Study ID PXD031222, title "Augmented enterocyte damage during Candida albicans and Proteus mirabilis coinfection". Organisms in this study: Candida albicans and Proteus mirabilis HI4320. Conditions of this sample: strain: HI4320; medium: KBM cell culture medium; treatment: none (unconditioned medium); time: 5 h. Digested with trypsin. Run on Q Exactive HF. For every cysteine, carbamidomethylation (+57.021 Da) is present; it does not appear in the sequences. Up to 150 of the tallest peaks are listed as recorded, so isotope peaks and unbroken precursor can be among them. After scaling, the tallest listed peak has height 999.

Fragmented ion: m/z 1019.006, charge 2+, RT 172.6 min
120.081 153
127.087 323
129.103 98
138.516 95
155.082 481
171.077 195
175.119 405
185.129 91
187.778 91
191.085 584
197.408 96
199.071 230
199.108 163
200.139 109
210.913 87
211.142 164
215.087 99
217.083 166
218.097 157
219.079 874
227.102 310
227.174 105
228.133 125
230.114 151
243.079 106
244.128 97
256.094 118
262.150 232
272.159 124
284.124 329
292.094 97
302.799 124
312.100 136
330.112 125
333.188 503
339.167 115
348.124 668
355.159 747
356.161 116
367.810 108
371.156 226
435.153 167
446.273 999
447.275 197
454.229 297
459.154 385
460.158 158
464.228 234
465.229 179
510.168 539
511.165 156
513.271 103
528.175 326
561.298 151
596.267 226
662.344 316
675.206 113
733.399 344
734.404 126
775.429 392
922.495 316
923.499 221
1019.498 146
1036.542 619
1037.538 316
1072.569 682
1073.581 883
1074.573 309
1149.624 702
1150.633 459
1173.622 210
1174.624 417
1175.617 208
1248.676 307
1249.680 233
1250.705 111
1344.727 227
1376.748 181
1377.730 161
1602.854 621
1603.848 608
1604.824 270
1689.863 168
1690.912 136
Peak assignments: 175.119 = y_1 +R, 262.150 = y_2 +S, 333.188 = y_3 +A, 446.273 = y_4 +L, 561.298 = y_5 +D, 662.344 = y_6 +T, 775.429 = y_7 +L, 922.495 = y_8 +F, 1036.542 = y_9 +N, 1149.624 = y_10 +L, 1376.748 = y_12 +QV, 1602.854 = y_14 +PE, 1689.863 = y_15 +S, 219.079 = b_2 +M(ox)A, 348.124 = b_3 +E, 435.153 = b_4 +S, 155.082 = b_2-CH4SO, 284.124 = b_3-CH4SO, 330.112 = b_3-H2O, 371.156 = b_4-CH4SO, 191.085 = a_2, 185.129 = int LA, 199.071 = int ES-H2O, 199.108 = int PE-CO, 200.139 = int QV-CO, 217.083 = int ES, 227.102 = int PE, 228.133 = int QV, 272.159 = int LAS, 355.159 = int PEQ, 454.229 = int PEQV, 120.081 = F immonium, 356.161 = int PEQ+i, 447.275 = y_4+i, 923.499 = y_8+i, 1037.538 = y_9+i, 1150.633 = y_10+i, 1603.848 = y_14+i
Candidates:
#1 M(ox)AESPEQVLNFLTDLASR (confident)
Modifications: oxidation on M1
Monoisotopic mass: 2035.9885 Da
Matched intensity: 58%
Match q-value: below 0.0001
Protein's organism: Proteus mirabilis
Neutral mass: 2035.997 Da